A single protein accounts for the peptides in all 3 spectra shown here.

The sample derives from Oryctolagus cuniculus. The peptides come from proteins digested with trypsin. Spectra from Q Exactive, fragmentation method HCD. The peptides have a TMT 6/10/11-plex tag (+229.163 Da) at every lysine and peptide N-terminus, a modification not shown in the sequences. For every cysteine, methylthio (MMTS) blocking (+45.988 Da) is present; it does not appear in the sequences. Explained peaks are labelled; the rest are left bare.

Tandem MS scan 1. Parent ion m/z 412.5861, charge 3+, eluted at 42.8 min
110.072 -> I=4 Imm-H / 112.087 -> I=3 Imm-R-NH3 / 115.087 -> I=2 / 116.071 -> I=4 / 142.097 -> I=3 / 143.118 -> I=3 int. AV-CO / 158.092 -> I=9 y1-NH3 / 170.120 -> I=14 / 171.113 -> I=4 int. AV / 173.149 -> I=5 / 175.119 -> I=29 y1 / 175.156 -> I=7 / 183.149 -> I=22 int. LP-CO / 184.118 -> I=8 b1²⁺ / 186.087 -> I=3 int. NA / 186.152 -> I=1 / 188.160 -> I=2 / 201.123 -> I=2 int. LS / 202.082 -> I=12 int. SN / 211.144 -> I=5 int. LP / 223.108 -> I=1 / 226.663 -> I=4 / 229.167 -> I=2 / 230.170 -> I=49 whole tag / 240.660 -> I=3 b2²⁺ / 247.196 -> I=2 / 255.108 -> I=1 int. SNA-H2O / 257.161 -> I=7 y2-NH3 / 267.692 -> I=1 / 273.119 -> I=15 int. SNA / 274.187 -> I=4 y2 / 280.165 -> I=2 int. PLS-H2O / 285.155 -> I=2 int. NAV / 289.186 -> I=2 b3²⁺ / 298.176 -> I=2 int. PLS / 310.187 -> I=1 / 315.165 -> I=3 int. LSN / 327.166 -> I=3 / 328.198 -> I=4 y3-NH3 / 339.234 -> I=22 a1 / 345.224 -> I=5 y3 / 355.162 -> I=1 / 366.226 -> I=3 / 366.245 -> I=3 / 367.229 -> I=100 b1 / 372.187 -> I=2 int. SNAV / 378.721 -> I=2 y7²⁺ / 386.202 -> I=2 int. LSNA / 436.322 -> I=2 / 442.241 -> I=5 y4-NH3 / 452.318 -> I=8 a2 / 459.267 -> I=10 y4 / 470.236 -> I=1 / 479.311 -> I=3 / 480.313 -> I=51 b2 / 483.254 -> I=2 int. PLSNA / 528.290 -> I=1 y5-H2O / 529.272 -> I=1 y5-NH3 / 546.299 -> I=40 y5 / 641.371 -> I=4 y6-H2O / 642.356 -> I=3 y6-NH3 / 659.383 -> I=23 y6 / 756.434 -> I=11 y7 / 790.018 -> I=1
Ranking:
#1 HLPLSNAVR (confidence 99%)

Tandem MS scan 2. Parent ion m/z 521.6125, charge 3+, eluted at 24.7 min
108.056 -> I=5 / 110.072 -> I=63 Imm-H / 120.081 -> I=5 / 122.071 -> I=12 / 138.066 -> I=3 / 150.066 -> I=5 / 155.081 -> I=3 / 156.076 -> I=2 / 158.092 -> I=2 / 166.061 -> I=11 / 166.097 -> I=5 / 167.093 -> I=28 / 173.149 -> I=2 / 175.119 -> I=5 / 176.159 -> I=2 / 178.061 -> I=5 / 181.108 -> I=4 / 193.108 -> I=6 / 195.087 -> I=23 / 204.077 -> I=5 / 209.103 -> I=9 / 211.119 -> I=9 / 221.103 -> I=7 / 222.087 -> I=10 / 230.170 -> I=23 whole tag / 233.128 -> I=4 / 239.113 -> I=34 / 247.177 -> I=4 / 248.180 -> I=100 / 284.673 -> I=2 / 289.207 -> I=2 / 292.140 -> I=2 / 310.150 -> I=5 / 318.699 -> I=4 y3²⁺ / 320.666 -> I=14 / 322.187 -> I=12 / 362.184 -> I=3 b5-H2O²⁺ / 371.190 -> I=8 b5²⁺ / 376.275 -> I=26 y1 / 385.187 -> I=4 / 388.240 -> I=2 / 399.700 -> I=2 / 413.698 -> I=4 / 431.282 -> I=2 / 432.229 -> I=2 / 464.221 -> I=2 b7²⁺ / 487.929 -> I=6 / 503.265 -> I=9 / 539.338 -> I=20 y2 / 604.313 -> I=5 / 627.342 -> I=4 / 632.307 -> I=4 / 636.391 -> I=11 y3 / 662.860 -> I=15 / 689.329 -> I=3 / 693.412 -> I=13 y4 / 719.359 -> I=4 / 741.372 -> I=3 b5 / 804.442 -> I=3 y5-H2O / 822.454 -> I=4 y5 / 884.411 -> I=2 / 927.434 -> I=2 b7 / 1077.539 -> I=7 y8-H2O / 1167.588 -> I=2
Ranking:
#1 THASDEGPYK (confidence 99%)

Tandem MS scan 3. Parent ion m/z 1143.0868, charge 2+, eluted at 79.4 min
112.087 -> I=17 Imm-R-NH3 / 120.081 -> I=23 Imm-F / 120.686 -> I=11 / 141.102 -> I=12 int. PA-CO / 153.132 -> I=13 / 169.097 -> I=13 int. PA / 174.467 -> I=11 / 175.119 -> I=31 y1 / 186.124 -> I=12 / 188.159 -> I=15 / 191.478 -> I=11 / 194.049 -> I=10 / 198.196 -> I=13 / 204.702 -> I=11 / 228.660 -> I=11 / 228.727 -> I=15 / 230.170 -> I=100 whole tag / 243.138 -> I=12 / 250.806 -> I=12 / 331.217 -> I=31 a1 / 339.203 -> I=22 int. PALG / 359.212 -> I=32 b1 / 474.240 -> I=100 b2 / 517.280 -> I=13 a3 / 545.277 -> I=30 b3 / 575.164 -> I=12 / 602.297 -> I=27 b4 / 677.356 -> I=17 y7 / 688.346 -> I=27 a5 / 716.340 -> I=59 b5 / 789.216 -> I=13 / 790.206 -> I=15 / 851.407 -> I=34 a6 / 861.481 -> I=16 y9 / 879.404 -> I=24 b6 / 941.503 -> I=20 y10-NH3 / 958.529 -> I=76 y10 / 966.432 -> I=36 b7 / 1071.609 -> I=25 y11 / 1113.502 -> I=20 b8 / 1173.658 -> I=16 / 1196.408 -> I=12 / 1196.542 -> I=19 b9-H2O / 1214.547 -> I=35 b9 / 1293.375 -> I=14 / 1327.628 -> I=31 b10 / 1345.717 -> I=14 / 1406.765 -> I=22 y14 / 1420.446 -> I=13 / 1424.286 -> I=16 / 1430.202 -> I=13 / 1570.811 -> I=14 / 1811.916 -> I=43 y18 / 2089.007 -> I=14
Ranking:
#1 EDAGNYSFTIPALGLSTSGR (confidence 99%)

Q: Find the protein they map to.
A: Titin (Q28633).